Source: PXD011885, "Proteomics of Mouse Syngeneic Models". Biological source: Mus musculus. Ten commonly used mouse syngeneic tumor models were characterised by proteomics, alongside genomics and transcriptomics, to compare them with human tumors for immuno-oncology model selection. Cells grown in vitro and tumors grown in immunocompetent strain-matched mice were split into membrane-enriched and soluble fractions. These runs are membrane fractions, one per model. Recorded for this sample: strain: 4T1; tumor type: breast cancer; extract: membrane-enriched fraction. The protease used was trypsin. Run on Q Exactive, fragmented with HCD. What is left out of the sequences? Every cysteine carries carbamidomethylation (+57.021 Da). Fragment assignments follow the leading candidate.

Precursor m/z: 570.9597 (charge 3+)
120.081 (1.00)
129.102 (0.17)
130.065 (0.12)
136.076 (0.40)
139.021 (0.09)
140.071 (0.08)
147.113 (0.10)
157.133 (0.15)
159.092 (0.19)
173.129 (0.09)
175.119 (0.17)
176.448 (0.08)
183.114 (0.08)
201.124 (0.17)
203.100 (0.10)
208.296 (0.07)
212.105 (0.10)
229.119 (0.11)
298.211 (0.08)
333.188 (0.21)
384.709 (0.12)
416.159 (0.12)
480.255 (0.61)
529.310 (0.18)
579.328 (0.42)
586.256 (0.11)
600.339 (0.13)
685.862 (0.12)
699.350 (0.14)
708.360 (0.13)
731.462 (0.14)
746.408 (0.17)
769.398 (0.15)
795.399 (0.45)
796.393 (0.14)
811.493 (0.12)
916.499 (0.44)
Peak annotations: y1 +R = 175.119; y3 +GT = 333.188; y4 +F = 480.255; y5 +V = 579.328; y6 +E = 708.360; y7 +S = 795.399; b6 = 769.398; int(EV-28) = 201.124; int(EV) = 229.119; imm(F) = 120.081; imm(W) = 159.092
Proposed peptides:
* KPWQQTFSEVFGTR [secure]
Mods: none; Elemental formula: C79H115N21O22; Mass error: +2.8 ppm; Backbone bonds with an ion: 7 of 13; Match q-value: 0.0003; Protein: Palmitoyltransferase ZDHHC21 (Zdhhc21, Q9D270); Position in protein: 227-240; Neutral mass: 1709.857 Da; Order taken from the database: K1-T6, G12-T13